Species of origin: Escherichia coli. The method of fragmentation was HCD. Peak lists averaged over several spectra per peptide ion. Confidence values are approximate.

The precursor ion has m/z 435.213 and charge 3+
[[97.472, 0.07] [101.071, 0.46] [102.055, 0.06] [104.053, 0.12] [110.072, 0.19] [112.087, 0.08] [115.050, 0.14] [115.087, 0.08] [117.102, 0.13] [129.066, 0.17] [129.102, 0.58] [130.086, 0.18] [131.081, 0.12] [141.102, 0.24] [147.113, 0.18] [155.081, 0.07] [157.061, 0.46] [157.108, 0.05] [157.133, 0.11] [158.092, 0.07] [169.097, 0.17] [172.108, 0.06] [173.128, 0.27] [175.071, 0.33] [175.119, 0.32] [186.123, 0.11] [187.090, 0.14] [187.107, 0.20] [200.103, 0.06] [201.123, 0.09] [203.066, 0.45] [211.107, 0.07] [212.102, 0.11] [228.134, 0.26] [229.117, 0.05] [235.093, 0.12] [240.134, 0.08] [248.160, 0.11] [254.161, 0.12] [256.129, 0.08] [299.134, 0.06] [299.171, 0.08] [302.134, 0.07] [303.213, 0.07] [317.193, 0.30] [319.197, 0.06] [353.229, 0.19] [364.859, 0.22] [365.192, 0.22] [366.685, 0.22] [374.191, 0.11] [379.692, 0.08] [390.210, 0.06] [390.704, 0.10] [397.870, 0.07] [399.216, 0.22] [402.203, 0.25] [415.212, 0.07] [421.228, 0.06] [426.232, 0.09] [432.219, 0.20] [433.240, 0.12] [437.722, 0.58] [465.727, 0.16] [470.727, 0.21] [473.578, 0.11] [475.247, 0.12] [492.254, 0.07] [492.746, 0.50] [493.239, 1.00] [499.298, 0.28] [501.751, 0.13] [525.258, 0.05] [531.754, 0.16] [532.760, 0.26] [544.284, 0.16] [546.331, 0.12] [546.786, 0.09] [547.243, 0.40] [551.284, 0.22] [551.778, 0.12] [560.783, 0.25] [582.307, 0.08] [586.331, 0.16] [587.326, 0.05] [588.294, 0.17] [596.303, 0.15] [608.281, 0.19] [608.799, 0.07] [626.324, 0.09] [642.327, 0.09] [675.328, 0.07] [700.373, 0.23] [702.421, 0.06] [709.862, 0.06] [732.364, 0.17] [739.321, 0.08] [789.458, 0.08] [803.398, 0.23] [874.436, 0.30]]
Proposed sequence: SDVQAAK(cam)DDAAR
Assignment confidence: 98%
Formula: C51H86N18O22
Share of listed intensity explained: 39%
From protein: Major outer membrane lipoprotein Lpp (lpp, P69776)
Location: 53-64
Order not fixed by the main ion series: none
Peak labels: 175.12 y1+, 317.19 y3+, 432.22 y4+, 547.24 y5+, 732.36 y6+, 366.69 y6++, 803.40 y7+, 402.20 y7++, 874.44 y8+, 437.72 y8++, 501.75 y9++, 551.28 y10++, 608.80 y11++, 203.07 b2+, 302.13 b3+, 157.11 y1-H2O+, 158.09 y1-NH3+, 492.75 y9-H2O++, 493.24 y9-NH3++, 175.07 a2+, 299.17 internal-VQA, 101.07 imm Q, 112.09 imm R-NH3, 551.78 y10++ M+1